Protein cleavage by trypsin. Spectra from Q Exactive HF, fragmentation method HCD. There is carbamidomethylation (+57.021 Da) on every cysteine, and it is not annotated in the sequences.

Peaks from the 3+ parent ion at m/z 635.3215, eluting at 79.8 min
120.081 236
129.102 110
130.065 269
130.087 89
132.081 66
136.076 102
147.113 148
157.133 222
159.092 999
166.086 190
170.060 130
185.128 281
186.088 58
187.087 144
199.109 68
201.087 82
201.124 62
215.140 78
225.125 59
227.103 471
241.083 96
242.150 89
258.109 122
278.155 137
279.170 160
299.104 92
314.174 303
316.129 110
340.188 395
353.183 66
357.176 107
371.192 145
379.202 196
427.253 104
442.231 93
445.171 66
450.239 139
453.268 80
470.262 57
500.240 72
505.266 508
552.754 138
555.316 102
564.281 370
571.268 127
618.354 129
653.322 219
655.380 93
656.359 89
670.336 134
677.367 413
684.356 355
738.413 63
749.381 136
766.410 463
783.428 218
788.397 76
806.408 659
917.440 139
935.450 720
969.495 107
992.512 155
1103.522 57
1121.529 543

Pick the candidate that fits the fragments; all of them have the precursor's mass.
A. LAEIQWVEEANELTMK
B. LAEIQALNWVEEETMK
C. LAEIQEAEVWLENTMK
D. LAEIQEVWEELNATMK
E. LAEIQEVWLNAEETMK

D fits best. Matching b and y ions: 10 for A, 7 for B, 8 for C, 16 for D and 12 for E.

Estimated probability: 99%
Fragment annotation:
129.102  y1-H2O
130.087  y1-NH3
147.113  y1
157.133  a2
159.092  Imm-W
185.128  b2
186.088  internal NA
201.087  internal AE
242.150  internal IQ
258.109  internal QE
278.155  y2
314.174  b3
316.129  internal WE
353.183  internal EIQ-H2O
357.176  internal QEV
371.192  internal EIQ
379.202  y3
427.253  b4
442.231  internal AEIQ
445.171  internal WEE
450.239  y4
470.262  internal IQEV
552.754  y9-NH3++
555.316  b5
564.281  y5
656.359  a6
677.367  y6
684.356  b6
783.428  b7
788.397  y7-H2O
806.408  y7
917.440  y8-H2O
935.450  y8
969.495  b8
1103.522  y9-H2O
1121.529  y9